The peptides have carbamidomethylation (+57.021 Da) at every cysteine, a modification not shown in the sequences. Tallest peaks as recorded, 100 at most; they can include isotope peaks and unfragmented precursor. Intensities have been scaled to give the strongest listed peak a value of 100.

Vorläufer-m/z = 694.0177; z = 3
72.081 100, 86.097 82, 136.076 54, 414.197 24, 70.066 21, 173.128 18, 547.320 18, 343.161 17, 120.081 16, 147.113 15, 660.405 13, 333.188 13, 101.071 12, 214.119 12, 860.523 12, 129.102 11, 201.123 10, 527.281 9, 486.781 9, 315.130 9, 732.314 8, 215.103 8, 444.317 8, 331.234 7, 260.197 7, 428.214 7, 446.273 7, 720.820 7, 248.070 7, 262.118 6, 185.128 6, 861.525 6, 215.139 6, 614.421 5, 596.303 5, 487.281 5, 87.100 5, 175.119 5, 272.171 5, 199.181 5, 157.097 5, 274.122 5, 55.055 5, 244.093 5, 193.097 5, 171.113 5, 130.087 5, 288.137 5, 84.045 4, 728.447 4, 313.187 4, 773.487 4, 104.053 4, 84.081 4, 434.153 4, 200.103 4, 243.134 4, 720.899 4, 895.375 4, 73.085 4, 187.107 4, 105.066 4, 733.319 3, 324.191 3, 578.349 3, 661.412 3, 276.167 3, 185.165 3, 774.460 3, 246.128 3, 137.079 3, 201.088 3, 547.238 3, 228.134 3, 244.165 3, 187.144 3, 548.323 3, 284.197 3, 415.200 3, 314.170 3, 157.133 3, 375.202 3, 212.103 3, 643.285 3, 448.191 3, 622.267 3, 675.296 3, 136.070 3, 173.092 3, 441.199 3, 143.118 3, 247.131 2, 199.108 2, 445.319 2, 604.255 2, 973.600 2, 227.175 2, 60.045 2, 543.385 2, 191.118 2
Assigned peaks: {"70.07": "imm. P", "72.08": "imm. V", "73.09": "imm. V iso1", "84.08": "imm. K-NH3", "86.10": "imm. L/I", "87.10": "imm. L/I iso1", "129.10": "y1-H2O", "130.09": "y1-NH3", "136.08": "imm. Y", "137.08": "imm. Y iso1", "143.12": "internal IG-CO", "147.11": "y1", "157.10": "internal VG", "157.13": "internal IA-CO", "171.11": "internal IG", "185.13": "internal IA", "199.11": "internal PT", "212.10": "internal GGP", "214.12": "internal VGG", "246.13": "a2", "260.20": "y2", "274.12": "b2", "284.20": "internal AVI", "331.23": "y3", "434.15": "b3", "444.32": "y4", "445.32": "y4 iso1", "486.78": "y9(2+)", "487.28": "y9(2+) iso1", "543.39": "y5", "547.24": "b4", "604.26": "b5", "614.42": "y6", "675.30": "b6", "732.31": "b7", "733.32": "b7 iso1", "774.46": "y7", "895.38": "b8"}
Rank 1: ICCIGAGYVGGPTCAVIALK, probability 99%
Mods: only the fixed ones
Chemical formula: C90H150N24O26S3
Monoisotopic mass: 2079.0315 Da
Backbone bonds with an ion: 15 of 19
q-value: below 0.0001
Order taken from the database: I1-C2, V9-G11, P12-T13

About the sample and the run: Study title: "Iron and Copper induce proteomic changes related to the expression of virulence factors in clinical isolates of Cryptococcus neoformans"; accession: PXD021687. Source organism: Cryptococcus neoformans VNI. Sample conditions: strain: clinical isolate 2807 (VNI); material: cytoplasmic protein extract of yeast cells; medium: minimal medium. Digestion was done with trypsin. MS instrument: Q Exactive HF.